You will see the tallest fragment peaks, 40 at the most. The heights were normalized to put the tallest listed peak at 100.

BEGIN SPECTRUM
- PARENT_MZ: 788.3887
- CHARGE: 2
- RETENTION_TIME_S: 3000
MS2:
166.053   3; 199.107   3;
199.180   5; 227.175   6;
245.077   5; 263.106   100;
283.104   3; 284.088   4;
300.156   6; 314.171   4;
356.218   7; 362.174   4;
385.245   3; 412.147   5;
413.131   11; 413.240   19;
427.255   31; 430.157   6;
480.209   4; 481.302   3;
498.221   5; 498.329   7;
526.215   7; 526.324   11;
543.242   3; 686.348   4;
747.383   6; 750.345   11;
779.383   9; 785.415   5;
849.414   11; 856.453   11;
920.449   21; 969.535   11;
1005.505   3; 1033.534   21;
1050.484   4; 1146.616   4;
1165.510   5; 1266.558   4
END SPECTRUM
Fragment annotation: 283.104 is b3-H2O; 284.088 is b3-NH3; 356.218 is int(EIL); 412.147 is b4-H2O; 413.131 is b4-NH3; 427.255 is int(EILA); 430.157 is b4; 526.215 is b5-NH3; 543.242 is b5; 686.348 is y6-CH4SO; 750.345 is y6; 779.383 is parent-H2O^2; 785.415 is y7-CH4SO; 849.414 is y7; 856.453 is y8-CH4SO; 920.449 is y8; 969.535 is y9-CH4SO; 1033.534 is y9; 1146.616 is y10
First choice: QGDEILAVNNM(+15.99)EVK (0.90)
Modifications: oxidation on M11 | Formula: C65H110N18O25S | Calculated mass: 1574.7610 Da | Precursor mass error: +1.2 ppm | Matched intensity: 47% | Bonds covered: 5 of 13 | Protein's organism: Pisum sativum | Measured neutral mass: 1574.763 Da

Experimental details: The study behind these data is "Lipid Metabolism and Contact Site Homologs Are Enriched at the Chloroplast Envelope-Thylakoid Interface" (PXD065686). The analysed material came from Lathyrus oleraceus. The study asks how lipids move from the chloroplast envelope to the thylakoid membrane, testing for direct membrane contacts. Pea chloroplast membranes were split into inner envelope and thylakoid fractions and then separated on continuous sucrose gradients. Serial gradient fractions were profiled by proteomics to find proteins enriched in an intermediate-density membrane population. Peptides were produced with trypsin as the protease. Mass spectrometer: Orbitrap Eclipse.